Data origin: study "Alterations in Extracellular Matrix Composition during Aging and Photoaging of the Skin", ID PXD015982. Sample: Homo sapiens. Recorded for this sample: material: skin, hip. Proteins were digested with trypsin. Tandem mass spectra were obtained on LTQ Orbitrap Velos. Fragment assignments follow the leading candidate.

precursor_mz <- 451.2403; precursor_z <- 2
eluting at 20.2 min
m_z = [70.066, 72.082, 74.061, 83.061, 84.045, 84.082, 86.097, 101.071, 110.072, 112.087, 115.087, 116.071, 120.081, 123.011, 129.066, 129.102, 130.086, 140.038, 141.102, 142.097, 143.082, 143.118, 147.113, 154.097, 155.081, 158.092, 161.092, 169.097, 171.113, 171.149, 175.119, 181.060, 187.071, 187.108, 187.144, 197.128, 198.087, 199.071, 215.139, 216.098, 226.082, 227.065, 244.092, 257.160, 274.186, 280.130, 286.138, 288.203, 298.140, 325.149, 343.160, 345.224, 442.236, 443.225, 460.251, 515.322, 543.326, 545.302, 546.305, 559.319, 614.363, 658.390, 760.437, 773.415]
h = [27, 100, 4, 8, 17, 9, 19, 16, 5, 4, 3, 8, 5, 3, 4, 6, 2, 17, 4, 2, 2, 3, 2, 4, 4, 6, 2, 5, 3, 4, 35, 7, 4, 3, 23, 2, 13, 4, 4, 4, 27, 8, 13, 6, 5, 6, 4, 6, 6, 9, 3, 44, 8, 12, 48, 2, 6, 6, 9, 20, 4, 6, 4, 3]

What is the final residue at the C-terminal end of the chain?
Arginine, R.

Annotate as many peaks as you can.
72.082 = V immonium; 460.251 = y4; 345.224 = y3; 175.119 = y1; 226.082 = b2-H2O; 559.319 = y5; 84.045 = Q-NH3 immonium; 101.071 = a1; 244.092 = b2; 443.225 = y4-NH3; 325.149 = b3-H2O; 227.065 = b2-NH3; 158.092 = y1-NH3; 257.160 = y2-NH3; 658.390 = y6; 274.186 = y2; 216.098 = a2; 286.138 = int VN[Deamidated]A; 112.087 = R-NH3 immonium; 187.071 = int N[Deamidated]A; 143.118 = int AV-CO; 171.113 = int AV; 343.160 = b3; 773.415 = y7

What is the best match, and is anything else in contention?
- QDVVN[Deamidated]AVR	0.99

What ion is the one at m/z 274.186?
The m/z 274.186 peak is y2, meaning the last 2 residues (VR), charge 1+.

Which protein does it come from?
Collagen alpha-3(VI) chain (COL6A3, P12111), residues 1089 to 1096.

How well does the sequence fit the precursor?
Calculation gives m/z 451.2405, hence an error of -0.5 ppm.

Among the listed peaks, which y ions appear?
y1, y2, y3, y4, y5, y6 and y7.